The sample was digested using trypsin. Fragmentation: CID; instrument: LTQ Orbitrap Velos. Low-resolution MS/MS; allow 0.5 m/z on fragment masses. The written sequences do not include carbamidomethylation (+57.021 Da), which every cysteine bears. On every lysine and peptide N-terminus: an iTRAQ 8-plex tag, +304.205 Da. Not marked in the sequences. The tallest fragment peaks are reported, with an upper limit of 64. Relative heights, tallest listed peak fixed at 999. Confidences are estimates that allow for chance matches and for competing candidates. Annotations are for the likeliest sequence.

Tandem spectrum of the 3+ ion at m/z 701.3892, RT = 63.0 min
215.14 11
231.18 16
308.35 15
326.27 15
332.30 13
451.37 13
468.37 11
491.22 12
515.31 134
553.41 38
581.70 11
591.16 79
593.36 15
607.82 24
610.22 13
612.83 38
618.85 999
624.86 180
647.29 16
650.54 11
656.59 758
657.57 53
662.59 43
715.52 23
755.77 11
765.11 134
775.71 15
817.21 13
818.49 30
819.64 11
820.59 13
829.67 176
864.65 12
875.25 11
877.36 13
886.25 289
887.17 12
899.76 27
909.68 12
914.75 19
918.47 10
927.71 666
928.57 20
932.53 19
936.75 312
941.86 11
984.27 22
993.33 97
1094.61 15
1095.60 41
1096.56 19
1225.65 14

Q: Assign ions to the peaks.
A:
| m/z | ion |
|---|---|
| 715.52 | b7^2 |
| 765.11 | b8^2 |
| 829.67 | b9^2 |
| 886.25 | b10^2 |
| 927.71 | b11-H2O^2 |
| 936.75 | b11^2 |
| 984.27 | b12-H2O^2 |
| 993.33 | b12^2 |

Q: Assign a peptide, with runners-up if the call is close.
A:
#1 TAEKM[Oxidation]EDVEITLV, probability 0.99

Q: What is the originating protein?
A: F-BAR and double SH3 domains protein 2 (Fchsd2, A0A0G2K219, Rattus norvegicus), residues 752 to 764; number of other genes with the same peptide: 1.

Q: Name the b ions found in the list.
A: b7, b8, b9, b10, b11 and b12.

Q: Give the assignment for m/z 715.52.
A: m/z: 715.52 | Ion: b7^2 | Description: the first 7 residues (TAEKMED), charge 2+